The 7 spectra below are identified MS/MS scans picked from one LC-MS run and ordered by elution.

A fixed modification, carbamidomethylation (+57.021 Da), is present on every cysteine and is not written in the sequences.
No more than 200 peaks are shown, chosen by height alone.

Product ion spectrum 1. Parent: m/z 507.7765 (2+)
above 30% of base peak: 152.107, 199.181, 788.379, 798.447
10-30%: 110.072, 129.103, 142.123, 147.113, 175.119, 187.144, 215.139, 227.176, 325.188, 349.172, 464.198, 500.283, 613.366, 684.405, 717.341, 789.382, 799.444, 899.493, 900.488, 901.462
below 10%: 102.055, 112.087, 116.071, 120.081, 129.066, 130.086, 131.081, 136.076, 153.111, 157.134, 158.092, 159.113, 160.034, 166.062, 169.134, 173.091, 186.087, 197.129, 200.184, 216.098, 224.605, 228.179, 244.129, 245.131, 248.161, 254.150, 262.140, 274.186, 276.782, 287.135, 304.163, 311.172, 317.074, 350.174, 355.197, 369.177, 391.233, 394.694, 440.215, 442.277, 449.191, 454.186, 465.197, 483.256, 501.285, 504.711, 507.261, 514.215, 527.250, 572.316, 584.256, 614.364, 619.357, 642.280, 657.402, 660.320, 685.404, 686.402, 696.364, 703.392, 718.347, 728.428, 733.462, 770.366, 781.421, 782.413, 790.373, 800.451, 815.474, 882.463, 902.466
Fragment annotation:
* 788.379 = y(7)
* 199.181 = a(2)
* 789.382 = y(7)+i
* 717.341 = y(6)
* 227.176 = b(2)
* 349.172 = y(3)
* 901.462 = y(8)
* 464.198 = y(4)
* 129.103 = y(1)-H2O
* 325.188 = internal AGK(cr)
* 147.113 = y(1)
* 718.347 = y(6)+i
* 200.184 = a(2)+i
* 130.086 = y(1)-NH3
* 902.466 = y(8)+i
* 440.215 = internal AGK(cr)D
* 254.150 = internal GK(cr)
* 262.140 = y(2)
* 369.177 = internal GK(cr)D
* 660.320 = y(5)
* 394.694 = y(7)^2
* 514.215 = internal K(cr)DSD
* 770.366 = y(7)-H2O
* 244.129 = y(2)-H2O
* 228.179 = b(2)+i
* 465.197 = y(4)+i
* 350.174 = y(3)+i
* 129.066 = internal AG
Peptide call: LLAGK(cr)DSDK (prob. 0.99)
Mods: crotonylation on K5

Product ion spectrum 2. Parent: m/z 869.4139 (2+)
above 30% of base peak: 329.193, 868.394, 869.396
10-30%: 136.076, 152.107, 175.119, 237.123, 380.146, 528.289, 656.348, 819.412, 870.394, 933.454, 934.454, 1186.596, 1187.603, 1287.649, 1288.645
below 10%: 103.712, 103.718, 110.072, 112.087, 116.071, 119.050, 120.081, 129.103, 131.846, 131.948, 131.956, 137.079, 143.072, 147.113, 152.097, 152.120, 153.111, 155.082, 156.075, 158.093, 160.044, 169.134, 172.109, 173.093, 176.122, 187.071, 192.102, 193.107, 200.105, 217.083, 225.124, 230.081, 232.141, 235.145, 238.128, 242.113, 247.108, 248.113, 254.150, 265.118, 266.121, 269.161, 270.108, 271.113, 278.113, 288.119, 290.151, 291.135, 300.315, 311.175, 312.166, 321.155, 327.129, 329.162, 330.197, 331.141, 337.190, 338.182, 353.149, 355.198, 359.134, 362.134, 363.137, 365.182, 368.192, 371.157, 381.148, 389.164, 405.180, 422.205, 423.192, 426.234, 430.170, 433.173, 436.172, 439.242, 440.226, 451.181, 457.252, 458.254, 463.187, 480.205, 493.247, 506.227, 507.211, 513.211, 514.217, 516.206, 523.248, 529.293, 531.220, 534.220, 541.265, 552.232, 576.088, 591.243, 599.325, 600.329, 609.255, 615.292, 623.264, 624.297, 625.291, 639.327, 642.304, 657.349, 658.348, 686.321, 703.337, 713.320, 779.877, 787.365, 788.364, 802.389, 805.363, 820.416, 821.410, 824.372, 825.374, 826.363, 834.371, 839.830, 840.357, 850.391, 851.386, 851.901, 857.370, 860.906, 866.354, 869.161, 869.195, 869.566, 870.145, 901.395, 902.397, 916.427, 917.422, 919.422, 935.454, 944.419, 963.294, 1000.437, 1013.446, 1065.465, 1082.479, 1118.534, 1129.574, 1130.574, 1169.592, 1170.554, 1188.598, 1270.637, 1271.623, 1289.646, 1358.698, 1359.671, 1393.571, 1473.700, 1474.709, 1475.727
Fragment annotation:
* 329.193 = y(3)
* 933.454 = y(9)
* 656.348 = y(7)
* 136.076 = imm(Y)
* 1186.596 = y(11)
* 819.412 = y(8)
* 1187.603 = y(11)+i
* 1287.649 = y(12)
* 934.454 = y(9)+i
* 175.119 = y(1)
* 528.289 = y(5)
* 237.123 = a(2)
* 380.146 = b(3)
* 1288.645 = y(12)+i
* 457.252 = y(4)
* 265.118 = b(2)
* 657.349 = y(7)+i
* 330.197 = y(3)+i
* 820.416 = y(8)+i
* 362.134 = b(3)-H2O
* 312.166 = y(3)-NH3
* 288.119 = internal TDA
* 1129.574 = y(10)
* 599.325 = y(6)
* 1473.700 = y(14)
* 1130.574 = y(10)+i
* 1188.598 = y(11)+2i
* 1474.709 = y(14)+i
* 451.181 = b(4)
* 247.108 = b(2)-H2O
* 232.141 = y(2)
* 534.220 = b(5)-H2O
* 355.198 = internal TGK(cr)
* 439.242 = y(4)-H2O
* 916.427 = y(9)-NH3
* 440.226 = y(4)-NH3
* 254.150 = internal GK(cr)
* 158.093 = y(1)-NH3
* 529.293 = y(5)+i
* 1289.646 = y(12)+2i
* 787.365 = b(7)-H2O
* 935.454 = y(9)+2i
* 552.232 = b(5)
* 270.108 = internal TDA-H2O
* 381.148 = b(3)+i
* 389.164 = internal TDAT
* 217.083 = internal TD
* 363.137 = b(3)-H2O+i
* 173.093 = internal AT
* 658.348 = y(7)+2i
* 368.192 = internal GK(cr)N
* 458.254 = y(4)+i
* 600.329 = y(6)+i
* 112.087 = imm(R-NH3)
* 137.079 = imm(Y)+i
* 1082.479 = b(9)
* 238.128 = a(2)+i
* 919.422 = b(8)
* 426.234 = internal ATGK(cr)
* 155.082 = internal PG
* 187.071 = internal DA
* 248.113 = b(2)-H2O+i
* 433.173 = b(4)-H2O
* 609.255 = b(6)
* 917.422 = y(9)-NH3+i
* 200.105 = internal AQ
* 639.327 = y(7)-NH3
* 176.122 = y(1)+i
* 591.243 = b(6)-H2O
* 271.113 = internal TDA-H2O+i
* 788.364 = b(7)-H2O+i
* 802.389 = y(8)-NH3
* 860.906 = prec-NH3^2
* 266.121 = b(2)+i
* 172.109 = internal AQ-CO
* 278.113 = internal NY
* 337.190 = internal TGK(cr)-H2O
Peptide call: YTDATGK(cr)NYGAAQPGR (prob. 0.99)
Mods: crotonylation on K7

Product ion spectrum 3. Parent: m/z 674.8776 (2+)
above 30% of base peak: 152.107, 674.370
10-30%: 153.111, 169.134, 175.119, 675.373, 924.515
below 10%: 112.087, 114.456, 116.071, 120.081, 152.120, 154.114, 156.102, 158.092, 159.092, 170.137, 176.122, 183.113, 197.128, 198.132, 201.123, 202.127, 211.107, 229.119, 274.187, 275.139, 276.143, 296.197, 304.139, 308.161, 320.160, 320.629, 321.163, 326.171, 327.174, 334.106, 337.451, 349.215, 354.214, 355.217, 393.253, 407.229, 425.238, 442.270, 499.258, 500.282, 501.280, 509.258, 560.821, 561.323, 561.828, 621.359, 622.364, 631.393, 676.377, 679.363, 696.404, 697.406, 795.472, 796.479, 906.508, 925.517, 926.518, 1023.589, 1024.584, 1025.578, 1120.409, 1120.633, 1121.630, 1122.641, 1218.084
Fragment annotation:
* 169.134 = internal VP-CO
* 924.515 = y(7)
* 175.119 = y(1)
* 500.282 = y(4)
* 326.171 = b(3)
* 197.128 = internal VP
* 795.472 = y(6)
* 925.517 = y(7)+i
* 201.123 = a(2)
* 696.404 = y(5)
* 1120.633 = y(9)
* 560.821 = y(9)^2
* 1023.589 = y(8)
* 274.187 = y(2)
* 158.092 = y(1)-NH3
* 561.323 = y(9)^2+i
* 796.479 = y(6)+i
* 1024.584 = y(8)+i
* 229.119 = b(2)
* 176.122 = y(1)+i
* 697.406 = y(5)+i
* 1121.630 = y(9)+i
* 425.238 = b(4)
* 926.518 = y(7)+2i
* 906.508 = y(7)-H2O
* 621.359 = internal PVEVK(cr)
* 170.137 = internal VP-CO+i
* 308.161 = b(3)-H2O
* 112.087 = imm(R-NH3)
* 407.229 = b(4)-H2O
* 327.174 = b(3)+i
* 198.132 = internal VP+i
* 202.127 = a(2)+i
* 1122.641 = y(9)+2i
* 561.828 = y(9)^2+2i
* 296.197 = internal VK(cr)
* 1025.578 = y(8)+2i
* 622.364 = internal PVEVK(cr)+i
* 211.107 = b(2)-H2O
Peptide call: EVPVEVK(cr)PEVR (prob. 0.99)
Mods: crotonylation on K7

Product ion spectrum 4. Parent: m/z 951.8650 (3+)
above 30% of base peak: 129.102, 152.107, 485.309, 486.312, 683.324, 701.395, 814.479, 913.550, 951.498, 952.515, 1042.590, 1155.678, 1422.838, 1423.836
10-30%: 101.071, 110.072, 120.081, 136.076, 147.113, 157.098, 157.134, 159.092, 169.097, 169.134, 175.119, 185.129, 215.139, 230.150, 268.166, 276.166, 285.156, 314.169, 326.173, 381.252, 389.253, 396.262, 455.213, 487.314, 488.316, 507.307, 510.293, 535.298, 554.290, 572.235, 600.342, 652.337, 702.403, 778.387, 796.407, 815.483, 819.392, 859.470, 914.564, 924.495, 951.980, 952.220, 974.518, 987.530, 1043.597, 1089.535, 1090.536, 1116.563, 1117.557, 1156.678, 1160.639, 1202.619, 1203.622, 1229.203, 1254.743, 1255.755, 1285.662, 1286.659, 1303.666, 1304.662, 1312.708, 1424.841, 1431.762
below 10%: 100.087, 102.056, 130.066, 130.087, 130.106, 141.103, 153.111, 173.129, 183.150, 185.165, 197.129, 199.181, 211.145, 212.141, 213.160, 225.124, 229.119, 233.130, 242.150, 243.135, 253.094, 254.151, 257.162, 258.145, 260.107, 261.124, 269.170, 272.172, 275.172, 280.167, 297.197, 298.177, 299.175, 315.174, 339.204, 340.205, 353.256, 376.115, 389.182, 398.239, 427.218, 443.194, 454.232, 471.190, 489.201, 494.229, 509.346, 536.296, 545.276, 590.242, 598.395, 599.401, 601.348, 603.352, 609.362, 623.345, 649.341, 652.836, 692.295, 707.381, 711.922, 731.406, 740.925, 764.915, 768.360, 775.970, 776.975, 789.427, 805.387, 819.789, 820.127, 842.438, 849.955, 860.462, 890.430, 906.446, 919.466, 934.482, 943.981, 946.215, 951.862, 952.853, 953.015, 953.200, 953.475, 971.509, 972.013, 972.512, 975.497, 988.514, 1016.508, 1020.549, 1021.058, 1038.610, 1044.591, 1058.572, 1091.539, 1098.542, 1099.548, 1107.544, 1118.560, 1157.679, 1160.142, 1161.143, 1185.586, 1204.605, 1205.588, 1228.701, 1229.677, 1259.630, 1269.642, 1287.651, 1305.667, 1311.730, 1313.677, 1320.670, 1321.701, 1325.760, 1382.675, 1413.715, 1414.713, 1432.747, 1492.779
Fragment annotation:
* 129.102 = a(2)
* 1422.838 = y(13)
* 1423.836 = y(13)+i
* 814.479 = y(7)
* 701.395 = y(6)
* 1042.590 = y(9)
* 1155.678 = y(10)
* 913.550 = y(8)
* 600.342 = y(5)
* 175.119 = y(1)
* 268.166 = internal PAV
* 285.156 = b(3)
* 110.072 = imm(H)
* 1089.535 = b(9)
* 1303.666 = b(11)
* 1156.678 = y(10)+i
* 169.097 = internal PA
* 101.071 = imm(Q)
* 1043.597 = y(9)+i
* 1202.619 = b(10)
* 815.483 = y(7)+i
* 1254.743 = y(11)
* 1285.662 = b(11)-H2O
* 1424.841 = y(13)+2i
* 1203.622 = b(10)+i
* 230.150 = internal TK
* 1286.659 = b(11)-H2O+i
* 1304.662 = b(11)+i
* 778.387 = b(7)
* 1090.536 = b(9)+i
* 1431.762 = b(12)
* 510.293 = internal PAVLE
* 396.262 = internal KPAV
* 1160.639 = y(20)^2+i
* 157.098 = b(2)
* 702.403 = y(6)+i
* 1255.755 = y(11)+i
* 535.298 = b(5)
* 215.139 = internal LT
* 507.307 = a(5)
* 974.518 = b(8)
* 652.337 = b(11)^2
* 326.173 = internal EK(cr)
* 381.252 = internal PAVL
* 649.341 = b(6)
* 609.362 = internal PAVLEV
* 951.862 = prec^3
* 545.276 = b(9)^2
* 257.162 = a(3)
* 707.381 = b(12)-H2O^2
* 601.348 = y(5)+i
* 1161.143 = y(20)^2+2i
* 243.135 = internal LE
* 1160.142 = y(20)^2
* 775.970 = y(14)^2
* 298.177 = internal EK(cr)-CO
* 141.103 = internal PA-CO
* 1305.667 = b(11)+2i
* 213.160 = internal VL
* 1020.549 = b(18)^2
* 1157.679 = y(10)+2i
* 102.056 = imm(E)
* 398.239 = b(4)
* 711.922 = y(13)^2
* 130.106 = a(2)+i
* 197.129 = internal LT-H2O
* 1091.539 = b(9)+2i
* 1021.058 = b(18)^2+i
* 764.915 = b(13)^2
* 536.296 = b(5)+i
* 269.170 = internal PAV+i
* 849.955 = b(15)^2
* 229.119 = internal DL
* 225.124 = internal LE-H2O
* 652.836 = b(11)^2+i
* 1185.586 = b(10)-NH3
* 242.150 = internal QL
* 212.141 = internal TK-H2O
* 185.165 = internal VL-CO
* 1038.610 = y(18)^2
Peptide call: GVQLHNEK(cr)DLTKPAVLEVITPTQVR (prob. 0.99)
Mods: crotonylation on K8

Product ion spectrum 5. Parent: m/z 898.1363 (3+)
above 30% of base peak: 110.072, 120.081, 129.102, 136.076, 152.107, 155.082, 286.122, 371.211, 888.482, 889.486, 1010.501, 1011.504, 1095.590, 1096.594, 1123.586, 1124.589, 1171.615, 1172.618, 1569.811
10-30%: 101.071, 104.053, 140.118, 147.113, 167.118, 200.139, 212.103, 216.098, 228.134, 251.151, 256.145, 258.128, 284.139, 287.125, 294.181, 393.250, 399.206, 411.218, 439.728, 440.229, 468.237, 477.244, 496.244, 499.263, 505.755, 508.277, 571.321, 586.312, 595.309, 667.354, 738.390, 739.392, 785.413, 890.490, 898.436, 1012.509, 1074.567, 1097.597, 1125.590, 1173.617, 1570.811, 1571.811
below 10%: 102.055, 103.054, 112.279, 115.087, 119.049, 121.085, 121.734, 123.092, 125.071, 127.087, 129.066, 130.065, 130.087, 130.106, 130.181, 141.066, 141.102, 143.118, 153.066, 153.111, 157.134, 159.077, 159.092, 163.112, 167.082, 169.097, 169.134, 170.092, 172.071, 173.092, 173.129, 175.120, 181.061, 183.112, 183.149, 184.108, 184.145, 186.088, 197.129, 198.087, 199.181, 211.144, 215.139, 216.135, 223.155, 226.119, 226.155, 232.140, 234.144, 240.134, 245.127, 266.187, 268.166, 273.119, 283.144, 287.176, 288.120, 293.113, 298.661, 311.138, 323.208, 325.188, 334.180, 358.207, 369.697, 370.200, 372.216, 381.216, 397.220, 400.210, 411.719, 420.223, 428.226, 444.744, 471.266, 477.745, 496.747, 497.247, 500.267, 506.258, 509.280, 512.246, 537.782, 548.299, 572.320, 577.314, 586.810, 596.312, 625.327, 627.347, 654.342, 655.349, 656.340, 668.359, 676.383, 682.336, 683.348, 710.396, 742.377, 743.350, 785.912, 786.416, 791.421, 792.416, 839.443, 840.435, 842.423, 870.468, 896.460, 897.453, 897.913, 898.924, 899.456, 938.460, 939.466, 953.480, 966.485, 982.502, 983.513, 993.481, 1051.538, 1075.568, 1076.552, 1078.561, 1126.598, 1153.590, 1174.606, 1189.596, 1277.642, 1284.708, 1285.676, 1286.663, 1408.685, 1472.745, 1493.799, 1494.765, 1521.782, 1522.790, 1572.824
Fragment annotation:
* 1010.501 = b(12)
* 888.482 = y(7)
* 286.122 = internal PGM
* 1171.615 = y(9)
* 1095.590 = a(13)
* 1123.586 = b(13)
* 1172.618 = y(9)+i
* 129.102 = y(1)-H2O
* 155.082 = internal PG
* 120.081 = imm(F)
* 1011.504 = b(12)+i
* 889.486 = y(7)+i
* 1096.594 = a(13)+i
* 1124.589 = b(13)+i
* 1569.811 = y(13)
* 738.390 = b(8)
* 399.206 = internal IPGM
* 439.728 = b(10)-H2O^2
* 1570.811 = y(13)+i
* 499.263 = b(5)
* 477.244 = b(11)^2
* 284.139 = internal PW
* 1173.617 = y(9)+2i
* 393.250 = internal PK(cr)V
* 496.244 = y(4)
* 294.181 = internal PK(cr)
* 667.354 = b(7)
* 1571.811 = y(13)+2i
* 1012.509 = b(12)+2i
* 508.277 = internal PK(cr)VD
* 104.053 = imm(M)
* 1125.590 = b(13)+2i
* 890.490 = y(7)+2i
* 228.134 = internal GGI
* 287.125 = internal PGM+i
* 1097.597 = a(13)+2i
* 505.755 = b(12)^2
* 595.309 = y(5)
* 411.218 = b(9)-H2O^2
* 440.229 = b(10)-H2O^2+i
* 1074.567 = y(8)
* 256.145 = internal PW-CO
* 785.413 = y(13)^2
* 216.098 = internal TGG
* 147.113 = y(1)
* 739.392 = b(8)+i
* 468.237 = b(11)-H2O^2
* 586.312 = y(9)^2
* 273.119 = internal TGGG
* 1284.708 = y(10)
* 506.258 = b(12)^2+i
* 785.912 = y(13)^2+i
* 982.502 = a(12)
* 420.223 = b(9)^2
* 839.443 = b(9)
* 497.247 = y(4)+i
* 234.144 = y(2)
* 159.092 = imm(W)
* 102.055 = imm(E)
* 682.336 = internal PGMLPW
* 477.745 = b(11)^2+i
* 953.480 = b(11)
* 586.810 = y(9)^2+i
* 577.314 = internal PWPK(cr)
* 381.216 = y(3)
* 1521.782 = b(17)
* 1493.799 = a(17)
* 170.092 = b(3)-H2O^2
* 983.513 = a(12)+i
* 668.359 = b(7)+i
* 1075.568 = y(8)+i
* 655.349 = internal PK(cr)VDF
* 870.468 = y(15)^2
* 676.383 = internal PWPK(cr)V
* 400.210 = internal IPGM+i
* 444.744 = y(7)^2
* 159.077 = internal TG
* 130.087 = y(1)-NH3
* 240.134 = internal AAP
* 1522.790 = b(17)+i
* 325.188 = internal GGIP
* 183.149 = internal IP-CO
* 169.097 = internal AP
* 369.697 = b(8)^2
* 1126.598 = b(13)+3i
* 198.087 = internal TGG-H2O
* 172.071 = internal GGG
* 896.460 = b(10)
* 786.416 = y(13)^2+2i
* 1572.824 = y(13)+3i
* 127.087 = internal PG-CO
* 334.180 = b(7)^2
* 268.166 = internal GIP
* 121.085 = imm(F)+i
* 500.267 = b(5)+i
* 298.661 = b(6)^2
* 211.144 = internal IP
* 509.280 = internal PK(cr)VD+i
* 173.092 = internal AT
* 428.226 = b(4)
* 993.481 = b(12)-NH3
* 596.312 = y(5)+i
* 266.187 = internal PK(cr)-CO
* 471.266 = a(5)
* 742.377 = internal PK(cr)VDFS
* 141.102 = internal AP-CO
* 130.106 = y(1)-H2O+i
* 370.200 = b(8)^2+i
* 216.135 = y(2)-H2O
* 710.396 = a(8)
* 411.719 = b(9)-H2O^2+i
* 537.782 = y(8)^2
* 141.066 = internal TG-H2O
Peptide call: RAEAAPAATGGGIPGMLPWPK(cr)VDFSK (prob. 0.99)
Mods: crotonylation on K21

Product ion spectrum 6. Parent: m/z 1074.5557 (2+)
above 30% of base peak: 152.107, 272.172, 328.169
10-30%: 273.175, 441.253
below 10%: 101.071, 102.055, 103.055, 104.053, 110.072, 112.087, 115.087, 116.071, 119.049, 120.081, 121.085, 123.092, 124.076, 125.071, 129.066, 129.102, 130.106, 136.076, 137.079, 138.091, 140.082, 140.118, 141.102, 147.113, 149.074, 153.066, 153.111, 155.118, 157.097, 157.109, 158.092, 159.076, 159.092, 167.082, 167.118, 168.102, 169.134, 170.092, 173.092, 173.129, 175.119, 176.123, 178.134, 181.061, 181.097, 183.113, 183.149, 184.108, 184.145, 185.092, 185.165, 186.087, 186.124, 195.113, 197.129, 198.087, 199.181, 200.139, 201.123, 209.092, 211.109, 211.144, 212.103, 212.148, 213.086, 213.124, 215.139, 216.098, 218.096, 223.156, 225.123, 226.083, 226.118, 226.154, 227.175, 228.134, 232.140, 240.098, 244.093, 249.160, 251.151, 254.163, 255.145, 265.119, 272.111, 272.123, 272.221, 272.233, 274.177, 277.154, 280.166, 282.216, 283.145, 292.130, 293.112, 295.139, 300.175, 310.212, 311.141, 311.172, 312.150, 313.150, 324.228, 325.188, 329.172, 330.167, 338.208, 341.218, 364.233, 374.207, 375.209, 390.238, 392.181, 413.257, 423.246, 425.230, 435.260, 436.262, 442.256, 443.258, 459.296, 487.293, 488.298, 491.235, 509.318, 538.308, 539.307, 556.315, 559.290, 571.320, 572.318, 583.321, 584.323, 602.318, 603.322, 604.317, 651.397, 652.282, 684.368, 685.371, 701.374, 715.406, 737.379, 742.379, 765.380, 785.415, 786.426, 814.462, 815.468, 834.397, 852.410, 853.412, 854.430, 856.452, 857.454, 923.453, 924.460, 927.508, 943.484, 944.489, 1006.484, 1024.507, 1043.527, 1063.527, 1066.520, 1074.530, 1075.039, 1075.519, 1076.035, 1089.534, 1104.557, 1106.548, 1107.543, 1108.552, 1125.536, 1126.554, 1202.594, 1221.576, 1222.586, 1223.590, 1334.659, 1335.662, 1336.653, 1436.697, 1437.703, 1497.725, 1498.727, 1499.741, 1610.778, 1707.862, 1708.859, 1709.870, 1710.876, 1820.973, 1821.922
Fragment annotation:
* 272.172 = y(2)
* 328.169 = b(2)
* 441.253 = b(3)
* 273.175 = y(2)+i
* 175.119 = y(1)
* 136.076 = imm(Y)
* 104.053 = imm(M)
* 183.149 = internal LP-CO
* 211.144 = internal LP
* 329.172 = b(2)+i
* 583.321 = y(5)
* 1707.862 = y(15)
* 374.207 = internal PIY
* 1708.859 = y(15)+i
* 311.141 = b(2)-NH3
* 602.318 = internal PIYLD
* 442.256 = b(3)+i
* 943.484 = y(9)
* 1106.548 = y(10)
* 1221.576 = y(11)
* 255.145 = y(2)-NH3
* 1107.543 = y(10)+i
* 1497.725 = y(13)
* 487.293 = internal LPIY
* 1709.870 = y(15)+2i
* 1334.659 = y(12)
* 1498.727 = y(13)+i
* 684.368 = y(6)
* 300.175 = a(2)
* 1222.586 = y(11)+i
* 785.415 = y(7)
* 584.323 = y(5)+i
* 1335.662 = y(12)+i
* 944.489 = y(9)+i
* 310.212 = internal K(cr)L
* 856.452 = y(8)
* 254.163 = y(2)-H2O
* 158.092 = y(1)-NH3
* 538.308 = b(4)
* 185.092 = internal DP-CO
* 603.322 = internal PIYLD+i
* 324.228 = internal LPI
* 282.216 = internal K(cr)L-CO
* 169.134 = internal PV-CO
* 765.380 = internal PIYLDY
* 1108.552 = y(10)+2i
* 375.209 = internal PIY+i
* 423.246 = b(3)-H2O
* 392.181 = internal YLD
* 112.087 = imm(R-NH3)
* 197.129 = internal PV
* 137.079 = imm(Y)+i
* 277.154 = internal IY
* 1499.741 = y(13)+2i
* 212.148 = internal LP+i
* 857.454 = y(8)+i
* 1223.590 = y(11)+2i
* 274.177 = y(2)+2i
* 413.257 = a(3)
* 249.160 = internal IY-CO
* 159.076 = internal SA
* 443.258 = b(3)+2i
* 176.123 = y(1)+i
* 854.430 = y(15)^2
* 488.298 = internal LPIY+i
* 1710.876 = y(15)+3i
* 173.092 = internal AT
* 685.371 = y(6)+i
* 390.238 = internal IYL
* 539.307 = b(4)+i
* 157.109 = y(1)-H2O
* 213.086 = internal DP
Peptide call: MK(cr)LPIYLDYSATTPVDPR (prob. 0.99)
Mods: crotonylation on K2

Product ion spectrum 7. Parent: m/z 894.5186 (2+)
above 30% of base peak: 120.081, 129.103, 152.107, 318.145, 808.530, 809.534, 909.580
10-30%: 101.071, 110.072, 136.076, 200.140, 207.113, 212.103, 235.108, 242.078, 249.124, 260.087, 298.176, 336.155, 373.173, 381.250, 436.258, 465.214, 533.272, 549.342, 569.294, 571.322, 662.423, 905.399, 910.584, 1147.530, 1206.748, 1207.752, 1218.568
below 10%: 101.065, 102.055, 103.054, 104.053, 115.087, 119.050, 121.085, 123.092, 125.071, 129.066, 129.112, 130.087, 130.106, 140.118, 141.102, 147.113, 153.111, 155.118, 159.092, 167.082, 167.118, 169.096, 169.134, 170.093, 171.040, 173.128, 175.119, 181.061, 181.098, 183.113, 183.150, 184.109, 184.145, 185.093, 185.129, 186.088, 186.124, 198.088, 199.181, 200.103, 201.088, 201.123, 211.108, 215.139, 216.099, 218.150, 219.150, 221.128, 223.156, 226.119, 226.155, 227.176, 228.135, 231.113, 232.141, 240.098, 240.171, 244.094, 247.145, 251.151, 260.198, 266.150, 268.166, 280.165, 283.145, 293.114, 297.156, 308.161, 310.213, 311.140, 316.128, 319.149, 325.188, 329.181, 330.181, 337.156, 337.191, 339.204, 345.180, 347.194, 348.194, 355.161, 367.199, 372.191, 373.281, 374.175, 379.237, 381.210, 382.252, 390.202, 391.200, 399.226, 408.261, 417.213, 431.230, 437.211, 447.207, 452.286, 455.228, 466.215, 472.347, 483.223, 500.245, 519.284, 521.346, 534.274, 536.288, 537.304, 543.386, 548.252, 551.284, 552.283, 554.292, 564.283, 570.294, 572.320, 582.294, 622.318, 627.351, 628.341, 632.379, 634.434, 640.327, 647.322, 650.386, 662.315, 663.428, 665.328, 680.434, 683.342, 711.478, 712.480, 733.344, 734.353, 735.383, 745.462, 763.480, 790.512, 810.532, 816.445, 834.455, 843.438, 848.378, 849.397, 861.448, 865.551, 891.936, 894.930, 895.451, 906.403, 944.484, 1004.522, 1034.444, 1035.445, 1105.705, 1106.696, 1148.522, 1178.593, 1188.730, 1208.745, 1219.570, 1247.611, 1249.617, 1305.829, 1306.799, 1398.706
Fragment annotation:
* 808.530 = y(8)
* 120.081 = imm(F)
* 318.145 = b(3)-H2O
* 129.103 = y(1)-H2O
* 809.534 = y(8)+i
* 909.580 = y(9)
* 1206.748 = y(11)
* 336.155 = b(3)
* 465.214 = b(4)-H2O
* 436.258 = internal PPAAV
* 549.342 = internal PPAAVL
* 235.108 = b(2)
* 1207.752 = y(11)+i
* 207.113 = a(2)
* 910.584 = y(9)+i
* 1105.705 = y(10)
* 147.113 = y(1)
* 399.226 = internal TK(cr)T
* 266.150 = internal PPA
* 373.281 = y(3)
* 711.478 = y(7)
* 319.149 = b(3)-H2O+i
* 348.194 = internal TFV
* 260.198 = y(2)
* 130.087 = y(1)-NH3
* 472.347 = y(4)
* 1305.829 = y(12)
* 483.223 = b(4)
* 543.386 = y(5)
* 466.215 = b(4)-H2O+i
* 121.085 = imm(F)+i
* 582.294 = b(5)
* 308.161 = a(3)
* 665.328 = b(6)-H2O
* 564.283 = b(5)-H2O
* 712.480 = y(7)+i
* 1188.730 = y(11)-H2O
* 810.532 = y(8)+2i
* 455.228 = a(4)
* 130.106 = y(1)-H2O+i
* 683.342 = b(6)
* 337.156 = b(3)+i
* 330.181 = internal TFV-H2O
* 452.286 = internal PAAVL
* 861.448 = b(7)-H2O
* 339.204 = internal PAAV
* 1208.745 = y(11)+2i
* 367.199 = internal TPPA
Peptide call: SFTFVTK(cr)TPPAAVLLK (prob. 0.99)
Mods: crotonylation on K7

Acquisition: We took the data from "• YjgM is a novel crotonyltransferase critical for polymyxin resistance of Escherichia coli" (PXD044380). The sample comes from Escherichia coli. The protease here was trypsin. For these measurements the instrument was Q Exactive and fragmentation was done by HCD.